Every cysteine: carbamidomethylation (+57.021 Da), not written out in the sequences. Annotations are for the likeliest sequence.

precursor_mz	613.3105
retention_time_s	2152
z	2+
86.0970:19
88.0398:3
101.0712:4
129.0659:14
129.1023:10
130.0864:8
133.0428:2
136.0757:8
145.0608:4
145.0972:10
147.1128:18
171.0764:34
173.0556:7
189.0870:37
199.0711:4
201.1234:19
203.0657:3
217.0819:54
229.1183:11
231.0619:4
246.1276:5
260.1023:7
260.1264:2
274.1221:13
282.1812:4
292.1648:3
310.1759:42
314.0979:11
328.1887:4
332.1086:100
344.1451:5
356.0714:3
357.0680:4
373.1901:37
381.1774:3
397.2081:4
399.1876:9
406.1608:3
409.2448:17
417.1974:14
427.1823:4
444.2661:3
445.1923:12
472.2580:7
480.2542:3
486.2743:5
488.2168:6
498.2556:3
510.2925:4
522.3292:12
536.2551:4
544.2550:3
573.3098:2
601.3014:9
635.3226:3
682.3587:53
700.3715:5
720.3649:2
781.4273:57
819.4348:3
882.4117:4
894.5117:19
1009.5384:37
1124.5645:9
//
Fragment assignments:
147.1128,y1 +K
310.1759,y2 +Y
409.2448,y3 +V
522.3292,y4 +L
682.3587,y5 +C
781.4273,y6 +V
894.5117,y7 +L
1009.5384,y8 +D
1124.5645,y9 +D
217.0819,b2 +TD
332.1086,b3 +D
445.1923,b4 +L
129.1023,y1-H2O
130.0864,y1-NH3
292.1648,y2-H2O
199.0711,b2-H2O
314.0979,b3-H2O
427.1823,b4-H2O
189.0870,a2
417.1974,a4
201.1234,int(DL-CO)
203.0657,int(DD-CO)
229.1183,int(DL)
231.0619,int(DD)
246.1276,int(CL-CO)
274.1221,int(CL)
328.1887,int(DLV)
344.1451,int(DDL)
373.1901,int(LVC)
472.2580,int(VCLV)
486.2743,int(LVCL)
488.2168,int(DLVC)
536.2551,int(CLVY)
86.0970,immonium L/I
88.0398,immonium D
133.0428,immonium C(cam)
136.0757,immonium Y
Top hit: TDDLVCLVYK
ID confidence: firm
PTMs: only the fixed ones
Formula: C54H88N12O18S
Cleavages seen: 9 of 9
Source protein: Signal recognition particle 9 kDa protein (SRP9, P49458)
Location: 43-52
Organism: Homo sapiens
Neutral mass: 1224.606 Da
Order not fixed by the main ion series: none

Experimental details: In terms of species, the sample is from Homo sapiens. Fragmentation | HCD.